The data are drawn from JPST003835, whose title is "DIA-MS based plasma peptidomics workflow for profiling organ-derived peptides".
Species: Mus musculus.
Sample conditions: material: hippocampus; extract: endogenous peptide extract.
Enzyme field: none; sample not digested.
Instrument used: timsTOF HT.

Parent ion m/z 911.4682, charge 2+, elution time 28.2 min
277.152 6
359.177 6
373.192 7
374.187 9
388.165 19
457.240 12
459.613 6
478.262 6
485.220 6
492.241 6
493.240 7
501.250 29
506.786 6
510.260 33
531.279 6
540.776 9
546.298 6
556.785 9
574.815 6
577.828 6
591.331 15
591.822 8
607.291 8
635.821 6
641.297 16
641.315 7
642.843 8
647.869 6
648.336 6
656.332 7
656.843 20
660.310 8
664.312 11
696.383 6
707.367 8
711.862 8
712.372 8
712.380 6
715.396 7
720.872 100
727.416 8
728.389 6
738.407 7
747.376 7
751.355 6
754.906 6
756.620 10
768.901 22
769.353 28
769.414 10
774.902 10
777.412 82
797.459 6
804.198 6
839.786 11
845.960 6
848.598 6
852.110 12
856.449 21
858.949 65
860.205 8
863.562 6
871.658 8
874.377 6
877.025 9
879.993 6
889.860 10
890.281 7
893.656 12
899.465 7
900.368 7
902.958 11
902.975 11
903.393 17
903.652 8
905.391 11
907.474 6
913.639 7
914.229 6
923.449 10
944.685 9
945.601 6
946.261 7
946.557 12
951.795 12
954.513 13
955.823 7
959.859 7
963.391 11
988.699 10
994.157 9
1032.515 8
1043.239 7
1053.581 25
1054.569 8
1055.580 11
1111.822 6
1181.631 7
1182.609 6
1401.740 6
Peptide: GISAQQNRVVGAMQLYS
Conf.: very strong
Formula: C77H128N24O25S | Calculated mass: 1820.9203 Da | Error: +0.8 ppm | Bonds covered: 9 of 16 | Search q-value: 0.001 | Precursor neutral mass: 1820.922 Da | Residues the ladder does not order: G1-A4, Q6-V9, G11-A12
Identified fragments:
ion	m/z
y4	510.260
y5 +M	641.297
y7 +GA	769.353
y13++	747.376
b5	457.240
b9	954.513
b10 +V	1053.581
b12 +GA	1181.631
b12++	591.331
b13++ +M	656.843
b14++ +Q	720.872
b15++ +L	777.412
b16++ +Y	858.949
y4-H2O	492.241
b13-NH3++	648.336
b14-H2O++	711.862
b15-NH3++	768.901
precursor-NH3++	902.958
LY internal	277.152
VGAM internal	359.177
MQL internal	373.192
GAMQ internal	388.165